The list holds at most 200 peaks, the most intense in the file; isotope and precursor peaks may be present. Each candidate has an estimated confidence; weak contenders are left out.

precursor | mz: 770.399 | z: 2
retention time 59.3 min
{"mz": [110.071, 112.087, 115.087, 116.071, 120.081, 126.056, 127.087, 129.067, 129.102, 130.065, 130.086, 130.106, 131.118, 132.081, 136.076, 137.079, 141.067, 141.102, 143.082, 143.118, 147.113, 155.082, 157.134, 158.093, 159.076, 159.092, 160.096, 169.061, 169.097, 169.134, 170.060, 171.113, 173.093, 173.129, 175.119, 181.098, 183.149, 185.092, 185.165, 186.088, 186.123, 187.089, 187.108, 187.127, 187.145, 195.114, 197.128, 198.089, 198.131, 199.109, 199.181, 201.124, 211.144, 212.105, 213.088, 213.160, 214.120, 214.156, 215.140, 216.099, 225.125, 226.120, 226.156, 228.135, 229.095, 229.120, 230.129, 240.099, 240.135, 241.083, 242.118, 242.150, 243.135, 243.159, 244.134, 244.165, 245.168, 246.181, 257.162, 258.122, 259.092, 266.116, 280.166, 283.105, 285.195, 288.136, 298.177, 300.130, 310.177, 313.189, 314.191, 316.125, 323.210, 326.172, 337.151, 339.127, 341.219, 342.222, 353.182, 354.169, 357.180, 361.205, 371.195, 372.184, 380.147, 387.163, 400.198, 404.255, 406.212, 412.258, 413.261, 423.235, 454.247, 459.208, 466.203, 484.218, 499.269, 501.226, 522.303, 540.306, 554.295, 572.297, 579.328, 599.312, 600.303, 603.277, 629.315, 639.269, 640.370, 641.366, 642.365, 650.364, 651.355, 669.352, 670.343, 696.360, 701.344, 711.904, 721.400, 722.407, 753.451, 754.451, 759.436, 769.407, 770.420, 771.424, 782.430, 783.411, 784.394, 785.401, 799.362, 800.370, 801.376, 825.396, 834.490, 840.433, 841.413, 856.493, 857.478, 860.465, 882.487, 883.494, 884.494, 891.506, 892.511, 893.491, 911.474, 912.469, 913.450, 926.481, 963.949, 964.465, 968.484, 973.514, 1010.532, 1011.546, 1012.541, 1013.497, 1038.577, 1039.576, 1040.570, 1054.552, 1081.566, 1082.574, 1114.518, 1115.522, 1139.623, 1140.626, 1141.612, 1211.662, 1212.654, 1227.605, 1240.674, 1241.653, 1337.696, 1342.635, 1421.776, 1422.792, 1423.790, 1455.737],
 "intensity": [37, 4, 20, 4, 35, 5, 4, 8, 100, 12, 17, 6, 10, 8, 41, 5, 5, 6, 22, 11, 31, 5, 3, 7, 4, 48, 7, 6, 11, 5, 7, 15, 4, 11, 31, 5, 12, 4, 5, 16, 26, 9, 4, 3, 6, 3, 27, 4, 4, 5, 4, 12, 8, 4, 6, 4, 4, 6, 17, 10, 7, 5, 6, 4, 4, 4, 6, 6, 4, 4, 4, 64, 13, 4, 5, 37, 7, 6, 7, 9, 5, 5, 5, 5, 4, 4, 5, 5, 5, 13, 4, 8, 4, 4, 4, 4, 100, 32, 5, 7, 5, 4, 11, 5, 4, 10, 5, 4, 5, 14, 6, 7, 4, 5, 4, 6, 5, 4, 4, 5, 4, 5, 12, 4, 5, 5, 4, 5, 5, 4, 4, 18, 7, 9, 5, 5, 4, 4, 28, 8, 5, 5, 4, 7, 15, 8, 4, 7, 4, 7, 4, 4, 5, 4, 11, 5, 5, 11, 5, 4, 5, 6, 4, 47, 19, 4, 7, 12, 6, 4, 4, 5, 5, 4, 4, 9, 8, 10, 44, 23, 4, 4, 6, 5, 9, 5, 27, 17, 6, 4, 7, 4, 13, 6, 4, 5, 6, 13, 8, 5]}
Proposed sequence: ANNTTFGLAAGVFTR
Match confidence: 99%
Next best: none found
Modified residues: none
Formula: C68H106N20O21
Theoretical neutral mass: 1538.7841 Da
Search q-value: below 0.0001
Neutral mass: 1538.783 Da
Residues the ladder does not order: A1-N2, F13-T14
Ions assigned:
Imm-R-NH3 112.087
Imm-F 120.081
a2 158.093
b2-NH3 169.061
y1 175.119
b2 186.088
internal-AGV 228.135
b3-NH3 283.105
b3 300.130
y7 2+ 361.205
y3-NH3 406.212
y3 423.235
b5-H2O 484.218
y4 522.303
y5 579.328
y6 650.364
y13-NH3 2+ 669.352
y7 721.400
y7 isotope 722.407
y8 834.490
y9 891.506
y9 isotope 892.511
y10 1038.577
y10 isotope 1039.576
y10 2nd isotope 1040.570
y11 1139.623
y11 isotope 1140.626
y12 1240.674
y13-NH3 1337.696
Looks chimeric with: AAVAWEAGKPLSIEEIEVAPPK, 3+, precursor 769.08. Ions: b2 143.082, y1 147.113, b3 242.150, y2 244.165, b4 313.189, y3 341.219, y4 412.258, b5 499.269, y6 640.370, y7 753.451, y11 1211.662

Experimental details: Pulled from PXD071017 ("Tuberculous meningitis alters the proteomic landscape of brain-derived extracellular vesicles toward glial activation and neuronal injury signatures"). Sample origin: Oryctolagus cuniculus. Brain-derived extracellular vesicles were isolated from young rabbits with tuberculous meningitis (Mycobacterium tuberculosis infection) and from age-matched uninfected controls. Label-free proteomics compared the EV protein content between infected and uninfected animals, with 5 animals per group. Recorded for this sample: material: brain-derived extracellular vesicles. Digest: trypsin. Instrument for these spectra: Orbitrap Exploris 240.